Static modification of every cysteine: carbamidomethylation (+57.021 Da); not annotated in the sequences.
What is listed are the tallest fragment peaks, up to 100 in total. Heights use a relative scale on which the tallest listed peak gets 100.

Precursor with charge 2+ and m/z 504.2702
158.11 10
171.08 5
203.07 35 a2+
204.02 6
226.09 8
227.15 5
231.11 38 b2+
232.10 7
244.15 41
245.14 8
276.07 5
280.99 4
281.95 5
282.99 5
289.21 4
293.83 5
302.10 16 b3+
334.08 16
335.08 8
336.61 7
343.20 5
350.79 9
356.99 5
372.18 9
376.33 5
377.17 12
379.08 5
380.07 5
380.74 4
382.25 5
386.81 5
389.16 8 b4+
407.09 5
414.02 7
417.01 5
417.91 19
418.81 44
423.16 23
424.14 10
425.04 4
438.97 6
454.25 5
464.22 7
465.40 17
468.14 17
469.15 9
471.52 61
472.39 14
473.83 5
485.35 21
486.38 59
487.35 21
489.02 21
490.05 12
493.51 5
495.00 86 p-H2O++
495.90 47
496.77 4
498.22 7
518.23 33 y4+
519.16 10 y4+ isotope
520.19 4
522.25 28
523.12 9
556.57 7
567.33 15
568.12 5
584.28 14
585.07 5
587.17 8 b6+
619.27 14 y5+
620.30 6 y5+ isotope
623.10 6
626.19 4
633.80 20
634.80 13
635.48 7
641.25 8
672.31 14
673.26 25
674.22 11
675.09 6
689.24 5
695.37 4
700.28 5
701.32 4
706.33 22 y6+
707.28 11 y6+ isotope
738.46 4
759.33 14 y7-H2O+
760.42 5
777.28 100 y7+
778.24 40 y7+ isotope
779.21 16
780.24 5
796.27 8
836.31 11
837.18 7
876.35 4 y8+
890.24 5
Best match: MVASTPFVR, probability 99%
Calculated mass: 1006.5270 Da | Precursor mass error: -1.1 ppm | Bonds covered: 6 of 8 | Order not shown by the fragments: F7-R9

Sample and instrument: Peptides were produced with trypsin as the protease. The fragmentation method was CID. Fragment masses are of low resolution, good to about 0.5 m/z.